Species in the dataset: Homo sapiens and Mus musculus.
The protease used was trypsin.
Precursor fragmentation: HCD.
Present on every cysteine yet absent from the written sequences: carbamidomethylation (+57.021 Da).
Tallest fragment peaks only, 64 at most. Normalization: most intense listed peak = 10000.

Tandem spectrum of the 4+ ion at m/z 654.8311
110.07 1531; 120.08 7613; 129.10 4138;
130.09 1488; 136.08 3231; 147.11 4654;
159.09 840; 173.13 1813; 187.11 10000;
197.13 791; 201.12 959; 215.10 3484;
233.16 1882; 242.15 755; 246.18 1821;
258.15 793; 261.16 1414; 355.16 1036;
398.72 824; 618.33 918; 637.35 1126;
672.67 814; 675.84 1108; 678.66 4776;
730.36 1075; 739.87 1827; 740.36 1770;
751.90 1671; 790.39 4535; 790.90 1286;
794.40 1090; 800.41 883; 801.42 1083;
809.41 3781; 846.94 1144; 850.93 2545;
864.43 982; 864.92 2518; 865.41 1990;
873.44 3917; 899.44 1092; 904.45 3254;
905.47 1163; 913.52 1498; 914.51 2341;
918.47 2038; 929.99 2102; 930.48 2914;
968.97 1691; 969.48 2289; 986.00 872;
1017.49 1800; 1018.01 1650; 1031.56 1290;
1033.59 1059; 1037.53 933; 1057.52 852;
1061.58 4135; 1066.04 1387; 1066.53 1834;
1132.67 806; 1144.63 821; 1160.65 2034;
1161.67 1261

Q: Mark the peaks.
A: 187.11 is a2, 147.11 is y1, 790.39 is y6, 129.10 is y1-18, 873.44 is y14^2, 809.41 is y13^2, 215.10 is b2, 864.92 is y14-17^2, 929.99 is y15^2, 918.47 is y7, 173.13 is SL-28 internal, 740.36 is b8-18, 751.90 is y12^2, 130.09 is y1-17, 1066.04 is y18^2, 1031.56 is y8, 637.35 is y10^2, 801.42 is y21^3, 355.16 is b4-18, 864.43 is y14-18^2, 201.12 is SL internal, 1037.53 is y17^2, 800.41 is y13-18^2, 1057.52 is y18-17^2, 1144.63 is y9, 258.15 is a3, 242.15 is QL internal

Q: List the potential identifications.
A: DVASLGSQLQDTQELLQEETRQK (confidence 0.99)

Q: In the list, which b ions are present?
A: b2.

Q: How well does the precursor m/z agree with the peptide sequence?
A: The mass error is -3.3 ppm, as the calculated m/z is 654.8332.